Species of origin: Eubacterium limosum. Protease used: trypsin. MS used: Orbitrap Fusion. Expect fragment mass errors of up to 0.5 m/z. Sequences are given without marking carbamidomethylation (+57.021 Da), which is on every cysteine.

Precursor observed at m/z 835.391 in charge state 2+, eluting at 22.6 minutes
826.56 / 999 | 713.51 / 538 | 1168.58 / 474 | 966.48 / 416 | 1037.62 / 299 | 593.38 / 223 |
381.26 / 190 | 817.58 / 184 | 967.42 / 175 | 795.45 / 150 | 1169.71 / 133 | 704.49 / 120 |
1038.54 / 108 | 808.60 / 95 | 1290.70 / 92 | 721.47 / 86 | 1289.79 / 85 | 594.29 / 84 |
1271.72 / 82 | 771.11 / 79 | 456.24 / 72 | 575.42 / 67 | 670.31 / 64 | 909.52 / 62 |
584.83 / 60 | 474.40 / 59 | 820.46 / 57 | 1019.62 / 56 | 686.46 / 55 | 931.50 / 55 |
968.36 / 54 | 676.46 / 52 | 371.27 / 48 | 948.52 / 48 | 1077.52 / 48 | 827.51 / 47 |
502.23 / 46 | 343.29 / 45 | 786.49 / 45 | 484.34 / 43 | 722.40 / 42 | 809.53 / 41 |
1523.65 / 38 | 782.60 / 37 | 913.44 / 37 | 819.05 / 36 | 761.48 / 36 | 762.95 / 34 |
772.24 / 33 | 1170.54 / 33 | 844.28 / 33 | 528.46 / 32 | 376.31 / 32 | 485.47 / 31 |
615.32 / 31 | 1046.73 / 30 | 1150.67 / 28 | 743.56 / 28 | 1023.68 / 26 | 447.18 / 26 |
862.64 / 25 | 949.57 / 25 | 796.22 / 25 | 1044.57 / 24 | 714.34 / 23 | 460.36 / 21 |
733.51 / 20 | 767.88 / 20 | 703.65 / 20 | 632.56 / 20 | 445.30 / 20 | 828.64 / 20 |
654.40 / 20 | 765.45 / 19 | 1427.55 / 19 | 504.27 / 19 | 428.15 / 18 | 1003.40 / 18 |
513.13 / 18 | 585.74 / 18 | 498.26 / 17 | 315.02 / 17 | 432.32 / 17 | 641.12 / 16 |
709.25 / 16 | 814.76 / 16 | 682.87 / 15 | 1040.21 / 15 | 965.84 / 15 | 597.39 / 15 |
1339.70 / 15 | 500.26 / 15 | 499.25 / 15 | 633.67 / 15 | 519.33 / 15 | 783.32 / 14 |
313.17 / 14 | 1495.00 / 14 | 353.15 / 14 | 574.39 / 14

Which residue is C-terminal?
K = lysine.

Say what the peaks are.
381.26 y3 +YAK | 593.38 y5 +PD | 721.47 y6 +K | 808.60 y7 +S | 909.52 y8 +T | 966.48 y9 +G | 1037.62 y10 +A | 1168.58 y11 +M | 584.83 y11^2 | 713.51 y14^2 +SGI | 771.11 y15^2 +D | 502.23 b5 | 761.48 b8 +MAG | 1077.52 b11 +TSK | 1289.79 b13 +PD | 1523.65 b15 +YA | 575.42 y5-H2O | 948.52 y9-H2O | 1019.62 y10-H2O | 1150.67 y11-H2O | 371.27 b4-H2O | 484.34 b5-H2O | 615.32 b6-H2O | 686.46 b7-H2O | 931.50 b10-H2O | 1271.72 b13-H2O | 676.46 a7 | 704.49 y6-NH3 or b7 | 826.56 precursor-H2O^2 | 594.29 y5 isotope | 722.40 y6 isotope | 809.53 y7 isotope | 967.42 y9 isotope | 1038.54 y10 isotope | 1169.71 y11 isotope

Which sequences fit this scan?
EDSGIMAGTSKPDYAK
Est. probability: 0.99

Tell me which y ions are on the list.
y3, y5, y6, y7, y8, y9, y10, y11, y14 and y15.

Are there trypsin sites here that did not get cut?
Zero.

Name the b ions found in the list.
b5, b8, b11, b13 and b15.

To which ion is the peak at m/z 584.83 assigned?
The peak at m/z 584.83 belongs to y11^2, i.e. the last 11 residues (MAGTSKPDYAK), charge 2+.